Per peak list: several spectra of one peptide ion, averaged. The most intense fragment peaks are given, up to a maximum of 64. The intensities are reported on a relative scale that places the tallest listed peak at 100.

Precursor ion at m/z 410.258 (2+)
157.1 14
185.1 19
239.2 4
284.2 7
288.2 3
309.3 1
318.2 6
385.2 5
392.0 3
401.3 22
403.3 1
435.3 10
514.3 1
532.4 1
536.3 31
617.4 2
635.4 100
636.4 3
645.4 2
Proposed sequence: AIVTFLR
Reliability: confident, 99%
Other possibilities: -
Elemental formula: C39H66N10O9 | Intensity explained: 95% | Bond coverage: 5 of 6 | Species: Schizosaccharomyces pombe | Order taken from the database: A1-I2
Assignments: 288.2: y2 +LR; 435.3: y3 +F; 536.3: y4 +T; 635.4: y5 +V; 318.2: y5²⁺; 185.1: b2 +AI; 284.2: b3 +V; 385.2: b4 +T; 532.4: b5 +F; 645.4: b6 +L; 514.3: b5-H2O; 157.1: a2 or y1-H2O; 401.3: prec-H2O²⁺; 636.4: y5+i

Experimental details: Source species: Schizosaccharomyces pombe. Frag. method: CID. Fragments were measured at unit resolution, so match them within 0.5 m/z.